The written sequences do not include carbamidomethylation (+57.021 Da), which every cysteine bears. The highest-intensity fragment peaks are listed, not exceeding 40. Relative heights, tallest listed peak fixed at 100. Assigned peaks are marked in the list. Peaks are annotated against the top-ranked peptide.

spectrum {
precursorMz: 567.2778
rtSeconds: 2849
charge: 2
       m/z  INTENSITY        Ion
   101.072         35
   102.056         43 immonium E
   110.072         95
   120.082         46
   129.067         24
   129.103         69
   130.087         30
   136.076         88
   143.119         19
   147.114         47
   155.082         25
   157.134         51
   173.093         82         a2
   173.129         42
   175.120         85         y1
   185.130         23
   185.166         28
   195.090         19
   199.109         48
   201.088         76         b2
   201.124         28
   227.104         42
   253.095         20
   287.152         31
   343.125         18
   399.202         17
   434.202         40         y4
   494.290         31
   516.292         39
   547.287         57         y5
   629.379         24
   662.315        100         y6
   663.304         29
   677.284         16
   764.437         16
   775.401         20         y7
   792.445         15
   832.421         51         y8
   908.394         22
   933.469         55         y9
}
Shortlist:
* AETGIDLSGDR (prob. 99%)
Chemical formula: C45H76N14O20
Bond coverage: 7 of 10
Residues whose order the peaks leave open: A1-E2, S8-D10

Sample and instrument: Origin (species): Candida albicans. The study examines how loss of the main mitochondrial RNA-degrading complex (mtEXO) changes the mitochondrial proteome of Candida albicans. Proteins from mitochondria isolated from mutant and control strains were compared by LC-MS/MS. Recorded for this sample: material: isolated mitochondria; extract: FASP trypsin digest. Cleavage enzyme: trypsin. Note that the data were acquired on LTQ Orbitrap Elite with HCD fragmentation.